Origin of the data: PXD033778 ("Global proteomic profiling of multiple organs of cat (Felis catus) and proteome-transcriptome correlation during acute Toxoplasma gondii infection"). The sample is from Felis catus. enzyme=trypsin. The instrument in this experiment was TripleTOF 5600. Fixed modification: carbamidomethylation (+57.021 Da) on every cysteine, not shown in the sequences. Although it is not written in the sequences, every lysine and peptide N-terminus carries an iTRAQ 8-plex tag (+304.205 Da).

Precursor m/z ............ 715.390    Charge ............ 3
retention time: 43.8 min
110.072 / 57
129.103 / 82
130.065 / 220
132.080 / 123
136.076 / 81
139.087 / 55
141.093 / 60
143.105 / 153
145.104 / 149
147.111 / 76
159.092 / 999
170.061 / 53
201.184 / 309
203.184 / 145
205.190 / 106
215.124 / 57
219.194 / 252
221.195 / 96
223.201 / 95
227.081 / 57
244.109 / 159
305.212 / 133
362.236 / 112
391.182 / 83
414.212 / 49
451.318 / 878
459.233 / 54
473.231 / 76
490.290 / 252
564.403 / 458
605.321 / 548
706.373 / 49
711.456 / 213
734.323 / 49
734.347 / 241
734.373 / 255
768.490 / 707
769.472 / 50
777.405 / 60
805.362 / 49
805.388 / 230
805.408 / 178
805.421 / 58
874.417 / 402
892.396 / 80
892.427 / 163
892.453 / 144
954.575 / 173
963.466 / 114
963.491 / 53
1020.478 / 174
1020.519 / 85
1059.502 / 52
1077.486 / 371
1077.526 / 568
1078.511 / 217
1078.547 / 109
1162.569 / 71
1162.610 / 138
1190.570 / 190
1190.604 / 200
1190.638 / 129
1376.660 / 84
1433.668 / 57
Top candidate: GQDEASAGGLWGFIK
Estimated confidence: 99%
Modified residues: only the fixed ones
Elemental formula: C83[13C]14H150N24[15N]2O28
Share of listed intensity explained: 60%
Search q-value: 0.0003
From protein: Non-canonical purine NTP phosphatase/PRRC1 domain-containing protein (PRRC1, A0ABI7YVQ3)
Species: Felis catus
Residues whose order the peaks leave open: none
Annotation:
imm W	159.092
int WG	244.109
whole tag	305.212
b1	362.236
int GGLW	414.212
y1	451.318
b2	490.290
y2	564.403
b3	605.321
y3	711.456
b4	734.373
y4	768.490
a5	777.405
b5	805.408
b6-H2O	874.417
b6	892.427
y5	954.575
b7	963.466
b8	1020.478
b9-H2O	1059.502
b9	1077.526
b10	1190.604
b11	1376.660
b12	1433.668